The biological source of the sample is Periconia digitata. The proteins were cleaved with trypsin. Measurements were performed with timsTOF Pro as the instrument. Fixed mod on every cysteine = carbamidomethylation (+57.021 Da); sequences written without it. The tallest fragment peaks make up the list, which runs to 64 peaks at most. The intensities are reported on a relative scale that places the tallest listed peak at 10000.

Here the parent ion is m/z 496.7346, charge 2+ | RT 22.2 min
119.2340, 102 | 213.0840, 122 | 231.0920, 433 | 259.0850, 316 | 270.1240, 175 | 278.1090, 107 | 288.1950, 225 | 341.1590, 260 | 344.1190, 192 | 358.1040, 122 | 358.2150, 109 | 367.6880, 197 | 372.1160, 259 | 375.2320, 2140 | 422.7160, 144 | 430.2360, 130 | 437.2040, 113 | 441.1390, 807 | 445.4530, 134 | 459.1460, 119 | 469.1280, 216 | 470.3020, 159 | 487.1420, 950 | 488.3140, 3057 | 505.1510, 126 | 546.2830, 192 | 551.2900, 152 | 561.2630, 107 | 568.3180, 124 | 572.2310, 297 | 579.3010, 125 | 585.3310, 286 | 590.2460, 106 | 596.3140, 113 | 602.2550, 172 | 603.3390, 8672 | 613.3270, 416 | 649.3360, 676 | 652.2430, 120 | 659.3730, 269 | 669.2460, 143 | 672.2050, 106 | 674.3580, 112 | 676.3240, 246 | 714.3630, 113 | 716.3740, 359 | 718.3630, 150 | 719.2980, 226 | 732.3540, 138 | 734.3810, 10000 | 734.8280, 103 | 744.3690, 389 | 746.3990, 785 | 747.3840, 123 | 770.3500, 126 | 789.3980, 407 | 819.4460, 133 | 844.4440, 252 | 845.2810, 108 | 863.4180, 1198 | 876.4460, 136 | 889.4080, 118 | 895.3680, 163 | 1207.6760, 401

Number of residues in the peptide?
Number of residues: 8.

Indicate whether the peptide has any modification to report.
No.

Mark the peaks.
mz,ion
288.1950,y2 +IR
375.2320,y3 +S
488.3140,y4 +I
603.3390,y5 +D
734.3810,y6 +M
367.6880,y6 2+
863.4180,y7 +E
259.0850,b2 +EE
505.1510,b4 +MD
470.3020,y4-H2O
585.3310,y5-H2O
716.3740,y6-H2O
372.1160,b3-H2O
487.1420,b4-H2O
231.0920,a2

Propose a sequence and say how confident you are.
EEMDISIR
Reliability: secure

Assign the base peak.
m/z: 734.3810 | Ion: y6 | Description: the last 6 residues (MDISIR), charge 1+